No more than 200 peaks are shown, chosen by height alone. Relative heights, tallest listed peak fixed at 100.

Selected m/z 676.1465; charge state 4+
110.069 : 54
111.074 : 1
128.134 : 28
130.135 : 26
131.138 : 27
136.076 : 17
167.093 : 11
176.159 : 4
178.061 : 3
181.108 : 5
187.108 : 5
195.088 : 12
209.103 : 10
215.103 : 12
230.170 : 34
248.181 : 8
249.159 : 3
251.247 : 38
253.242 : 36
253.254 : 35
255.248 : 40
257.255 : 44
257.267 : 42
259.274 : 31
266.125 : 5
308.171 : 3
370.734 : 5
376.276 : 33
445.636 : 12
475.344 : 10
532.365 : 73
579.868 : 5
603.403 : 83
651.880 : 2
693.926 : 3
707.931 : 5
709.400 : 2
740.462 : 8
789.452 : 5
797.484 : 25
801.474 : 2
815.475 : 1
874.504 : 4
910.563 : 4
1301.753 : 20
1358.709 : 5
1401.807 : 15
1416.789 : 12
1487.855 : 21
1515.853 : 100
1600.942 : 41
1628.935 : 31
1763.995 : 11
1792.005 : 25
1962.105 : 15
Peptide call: VDASAK[+229.1629]K[+229.1629]ENNIYLGHAGVK[+229.1629] (confidence 99%)
Precursor error: +1.4 ppm
Intensity explained: 70%
Backbone bonds with an ion: 14 of 18
Measured neutral mass: 2700.557 Da
Interpreted peaks:
376.276: y1
475.344: y2
532.365: y3
603.403: y4
740.462: y5
370.734: y5^2+
797.484: y6
910.563: y7
1301.753: y18^2+
215.103: b2
801.474: b6
579.868: b7^2+
1401.807: b9
1515.853: b10
1628.935: b11
1792.005: b12
1962.105: b14
187.108: a2
1487.855: a10
1600.942: a11
1763.995: a12
167.093: internal GH-28
181.108: internal HA-28
195.088: internal GH
209.103: internal HA
266.125: internal GHA
308.171: internal LGH
110.069: H immonium
136.076: Y immonium
230.170: whole tag
128.134: reporter ion
130.135: reporter ion
131.138: reporter ion

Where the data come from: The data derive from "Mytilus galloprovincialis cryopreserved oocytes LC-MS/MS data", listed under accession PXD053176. This one is from Mytilus galloprovincialis. Sample details: material: oocytes; multiplexed conditions: seawater control, DMSO 1.5 M, ethylene glycol 1.5 M, each cryoprotectant with flash freezing or monitored slow freezing; fraction: 8. The protease used was trypsin. Recorded on LTQ Orbitrap Elite.